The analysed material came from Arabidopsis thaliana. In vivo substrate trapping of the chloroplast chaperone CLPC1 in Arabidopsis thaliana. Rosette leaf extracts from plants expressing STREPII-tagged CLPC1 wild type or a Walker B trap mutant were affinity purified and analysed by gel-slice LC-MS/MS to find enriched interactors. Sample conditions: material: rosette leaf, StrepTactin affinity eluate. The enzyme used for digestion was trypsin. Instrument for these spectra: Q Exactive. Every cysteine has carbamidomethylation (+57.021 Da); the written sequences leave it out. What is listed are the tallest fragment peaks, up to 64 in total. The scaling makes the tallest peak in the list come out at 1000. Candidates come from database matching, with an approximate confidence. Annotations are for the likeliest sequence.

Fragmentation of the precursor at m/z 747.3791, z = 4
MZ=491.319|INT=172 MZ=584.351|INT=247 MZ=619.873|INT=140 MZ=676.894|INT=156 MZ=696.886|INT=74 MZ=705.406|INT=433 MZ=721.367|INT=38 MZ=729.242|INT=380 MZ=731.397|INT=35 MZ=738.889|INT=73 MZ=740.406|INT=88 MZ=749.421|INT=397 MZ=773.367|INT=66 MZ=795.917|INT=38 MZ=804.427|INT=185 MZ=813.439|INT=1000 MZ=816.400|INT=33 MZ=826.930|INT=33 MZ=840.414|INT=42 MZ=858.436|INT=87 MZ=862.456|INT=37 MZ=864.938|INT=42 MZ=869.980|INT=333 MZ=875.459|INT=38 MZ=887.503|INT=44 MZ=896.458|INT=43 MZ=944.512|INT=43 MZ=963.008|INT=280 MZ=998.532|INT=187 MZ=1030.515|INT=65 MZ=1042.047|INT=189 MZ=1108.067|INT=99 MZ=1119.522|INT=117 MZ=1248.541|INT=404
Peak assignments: 491.319 -> y(8)++, 584.351 -> y(10)++, 619.873 -> y(11)++, 676.894 -> y(12)++, 705.406 -> y(13)++, 813.439 -> y(15)++, 869.980 -> y(16)++, 963.008 -> y(18)++, 998.532 -> y(19)++, 1042.047 -> y(20)++, 773.367 -> b(7), 1248.541 -> b(12), 696.886 -> y(13)-NH3++, 740.406 -> y(14)-NH3++, 804.427 -> y(15)-H2O++, 840.414 -> b(8)-CH4SO
Candidate: MGINPIM[+15.9949]MSAGELESGNAGEPAKLIRQR
Reliability: 0.55
Other contenders: M[+15.9949]GINPIMMSAGELESGNAGEPAKLIRQR, 0.25; MGINPIMM[+15.9949]SAGELESGNAGEPAKLIRQR, 0.05
Positional isomers that this scan does not fully resolve.
Observed mass: 2985.487 Da